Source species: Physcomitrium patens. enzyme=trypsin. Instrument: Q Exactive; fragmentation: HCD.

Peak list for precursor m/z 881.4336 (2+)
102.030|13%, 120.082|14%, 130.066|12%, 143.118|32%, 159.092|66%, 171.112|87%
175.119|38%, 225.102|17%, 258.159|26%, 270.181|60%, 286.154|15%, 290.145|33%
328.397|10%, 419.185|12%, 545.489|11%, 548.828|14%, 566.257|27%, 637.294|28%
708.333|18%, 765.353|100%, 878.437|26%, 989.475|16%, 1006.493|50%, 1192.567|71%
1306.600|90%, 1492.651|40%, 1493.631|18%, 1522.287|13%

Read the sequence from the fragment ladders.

The precursor at m/z 881.4336 with charge 2+ has a neutral mass of 1760.853 Da.

y ladder from the C-terminus, baseline water + proton = 19.018:
y1 175.119: +156.101 = R
y2 290.145: +115.026 = D
y3 419.185: +129.040 = E
y4 566.257: +147.072 = F
y5 637.294: +71.037 = A
y6 708.333: +71.039 = A
y7 765.353: +57.020 = G
y8 878.437: +113.084 = L/I
y9 1006.493: +128.056 = Q
y? 1192.567: +186.074 = maybe W, or A + D, or E + G; order not shown
y? 1306.600: +114.033 = N
The last y ion falls 455.26 short of MH+, which corresponds to a gap, not read here

The b-ion series, read from the N-terminus, with a start of 1.007 (one proton):
b2 171.112: +170.105 = maybe A + V, or G + L/I; order not shown
b3 270.181: +99.069 = V

Between the cleavages of b 270.181 and y 1306.600, by the precursor mass: 186.09 = W

These singly charged ions give only part of the sequence: [170.105]VWN[186.074]QLGAAFEDR. Mass does not tell L from I, so L stands for either.

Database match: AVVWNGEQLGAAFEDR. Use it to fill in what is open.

170.105 = AV (calculated 170.106)
186.074 = GE (calculated 186.064)
Its calculated mass is 1760.848 Da, and the precursor gives 1760.853.

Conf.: 0.99
Identified fragments: 175.119 [y1]; 290.145 [y2]; 419.185 [y3]; 566.257 [y4]; 637.294 [y5]; 708.333 [y6]; 765.353 [y7]; 878.437 [y8]; 1006.493 [y9]; 1192.567 [y11]; 1306.600 [y12]; 171.112 [b2]; 270.181 [b3]; 989.475 [y9-17]; 143.118 [a2]; 258.159 [internal VW-28]; 286.154 [internal VW]; 120.082 [Imm-F]; 159.092 [Imm-W]